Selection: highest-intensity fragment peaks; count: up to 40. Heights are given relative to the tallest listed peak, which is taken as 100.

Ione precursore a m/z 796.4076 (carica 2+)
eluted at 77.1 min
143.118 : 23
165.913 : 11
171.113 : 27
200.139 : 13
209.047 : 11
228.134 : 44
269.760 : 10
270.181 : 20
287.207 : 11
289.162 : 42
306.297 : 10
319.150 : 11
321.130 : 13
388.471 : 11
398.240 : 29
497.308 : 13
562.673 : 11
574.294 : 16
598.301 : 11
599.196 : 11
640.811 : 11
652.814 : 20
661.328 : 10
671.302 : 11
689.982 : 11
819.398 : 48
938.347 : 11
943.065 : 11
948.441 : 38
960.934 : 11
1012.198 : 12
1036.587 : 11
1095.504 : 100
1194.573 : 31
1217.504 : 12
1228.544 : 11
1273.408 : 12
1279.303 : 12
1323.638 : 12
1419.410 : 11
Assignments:
143.118  a2
171.113  b2
200.139  int VQ-CO
228.134  int VQ
270.181  b3
289.162  y2
398.240  b4
497.308  b5
574.294  y5
652.814  y12-H2O 2+
661.328  y6
819.398  y8
948.441  y9
1095.504  y10
1194.573  y11
Interpretation: AVVQVFEGTSGIDNR (very high)
PTMs: none | Chemical formula: C68H110N20O24 | Theoretical neutral mass: 1590.8002 Da | Matched intensity: 63% | Bonds covered: 9 of 14 | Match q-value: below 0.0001 | Species: Chlamydomonas reinhardtii | Observed mass: 1590.801 Da | Residues whose order the peaks leave open: A1-V2, G8-T9, G11-D13, N14-R15

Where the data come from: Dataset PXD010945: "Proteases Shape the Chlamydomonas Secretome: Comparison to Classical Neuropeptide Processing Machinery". Organism: Chlamydomonas reinhardtii. Proteins were digested with trypsin. Instrument used: Orbitrap Fusion.